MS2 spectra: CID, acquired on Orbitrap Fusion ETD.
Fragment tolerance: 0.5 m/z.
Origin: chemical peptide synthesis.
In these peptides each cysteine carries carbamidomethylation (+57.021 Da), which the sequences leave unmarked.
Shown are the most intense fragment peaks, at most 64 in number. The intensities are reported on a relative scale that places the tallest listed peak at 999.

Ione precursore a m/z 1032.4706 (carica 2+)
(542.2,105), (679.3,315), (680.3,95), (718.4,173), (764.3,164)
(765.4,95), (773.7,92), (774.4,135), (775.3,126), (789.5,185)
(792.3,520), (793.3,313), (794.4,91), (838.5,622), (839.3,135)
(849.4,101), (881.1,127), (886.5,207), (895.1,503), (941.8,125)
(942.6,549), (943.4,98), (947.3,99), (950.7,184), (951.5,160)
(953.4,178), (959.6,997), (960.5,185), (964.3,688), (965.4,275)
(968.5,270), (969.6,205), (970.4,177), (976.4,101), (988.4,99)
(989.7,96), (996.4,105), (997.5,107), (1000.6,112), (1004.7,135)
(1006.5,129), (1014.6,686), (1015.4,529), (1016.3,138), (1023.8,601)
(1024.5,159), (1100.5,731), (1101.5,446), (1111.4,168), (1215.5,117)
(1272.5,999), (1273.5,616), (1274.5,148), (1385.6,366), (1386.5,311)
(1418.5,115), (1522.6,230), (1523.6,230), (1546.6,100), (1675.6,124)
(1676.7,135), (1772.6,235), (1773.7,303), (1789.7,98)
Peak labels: 953.4 (y7); 1100.5 (y8 +F); 1215.5 (y9 +D); 1272.5 (y10 +G); 1385.6 (y11 +I); 1522.6 (y12 +H); 1772.6 (y14 +SY); 542.2 (b4); 679.3 (b5 +H); 792.3 (b6 +I); 849.4 (b7 +G); 964.3 (b8 +D); 1111.4 (b9 +F); 1418.5 (b11 +CF); 1546.6 (b12 +Q); 1675.6 (b13 +E); 838.5 (b13(2+)); 895.1 (b14(2+) +I); 959.6 (b15(2+) +E); 774.4 (b6-H2O); 947.3 (b8-NH3); 764.3 (a6); 1023.8 (precursor-H2O(2+)); 680.3 (b5 isotope); 965.4 (b8 isotope); 1101.5 (y8 isotope); 1273.5 (y10 isotope); 1386.5 (y11 isotope); 1523.6 (y12 isotope); 1676.7 (b13 isotope); 1773.7 (y14 isotope)
Rank 1: YQSYHIGDFCFQEIEK [0.90]
Chemical formula: C94H130N22O29S | Mass error: +8.3 ppm | Intensity explained: 63% | Bond coverage: 12 of 15 | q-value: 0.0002 | Neutral mass: 2062.927 Da | Residues whose order the peaks leave open: Y1-Q2, S3-Y4, C10-F11